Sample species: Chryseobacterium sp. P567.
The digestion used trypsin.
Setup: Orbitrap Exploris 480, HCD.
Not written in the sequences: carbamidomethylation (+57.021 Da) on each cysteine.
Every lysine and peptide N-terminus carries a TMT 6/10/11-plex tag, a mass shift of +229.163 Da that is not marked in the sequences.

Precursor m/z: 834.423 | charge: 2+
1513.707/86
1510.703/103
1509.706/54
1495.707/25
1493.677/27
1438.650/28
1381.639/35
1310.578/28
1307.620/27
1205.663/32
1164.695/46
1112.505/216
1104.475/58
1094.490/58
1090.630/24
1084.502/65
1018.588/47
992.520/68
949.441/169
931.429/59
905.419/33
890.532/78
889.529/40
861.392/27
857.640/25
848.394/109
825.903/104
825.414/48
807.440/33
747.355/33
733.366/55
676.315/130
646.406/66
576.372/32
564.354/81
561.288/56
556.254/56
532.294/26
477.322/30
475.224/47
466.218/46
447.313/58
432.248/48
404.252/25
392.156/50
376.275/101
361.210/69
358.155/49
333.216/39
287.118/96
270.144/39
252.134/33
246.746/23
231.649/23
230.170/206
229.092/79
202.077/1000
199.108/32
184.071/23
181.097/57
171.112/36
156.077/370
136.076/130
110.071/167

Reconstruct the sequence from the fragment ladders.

The neutral mass calculated from the precursor m/z 834.423 and charge 2+ is 1666.831 Da.

The y series goes from the C-terminus, and its starting value is water plus a proton (19.018):
y1 376.275: +357.257 = K(+229.16)
y2 477.322: +101.047 = T
y3 564.354: +87.032 = S
y5 807.440: +243.086 = a gap that fits D + Q, or E + N, or G + W (order open)
y7 992.520: +185.080 = a gap that fits A + N, or G + Q (order open)
y? 1307.620: +315.100 = a gap, not read here
What remains between the final y ion and the whole peptide (MH+)? 360.22 = M with the terminal +229.16

The b ladder begins at 1.007 (a proton) and is read from the N-terminus:
b1 361.210: +360.203 = M with the terminal +229.16
b2 432.248: +71.038 = A
b3 561.288: +129.040 = E
b4 676.315: +115.027 = D
b5 747.355: +71.040 = A
b6 861.392: +114.037 = N
b8 1104.475: +243.083 = a gap that fits D + Q, or E + N, or G + W (order open)
What is left from the last b ion to MH+ less water: 545.35 = a gap, not read here

Together the steps give MAEDAN[243.083]STK, with each open stretch written as its mass.

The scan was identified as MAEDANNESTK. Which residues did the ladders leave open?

243.083 = NE (calculated 243.086)
Its calculated mass is 1666.824 Da, and the precursor gives 1666.831.

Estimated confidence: 0.99
Peaks accounted for:
ion	m/z
whole tag	230.170
a1	333.216
b1	361.210
y1	376.275
a2	404.252
b2	432.248
y2	477.322
b3	561.288
y3	564.354
b4	676.315
b5	747.355
y5	807.440
precursor-H2O²⁺	825.414
precursor-NH3²⁺	825.903
b6	861.392
y7	992.520
b8	1104.475
y10	1307.620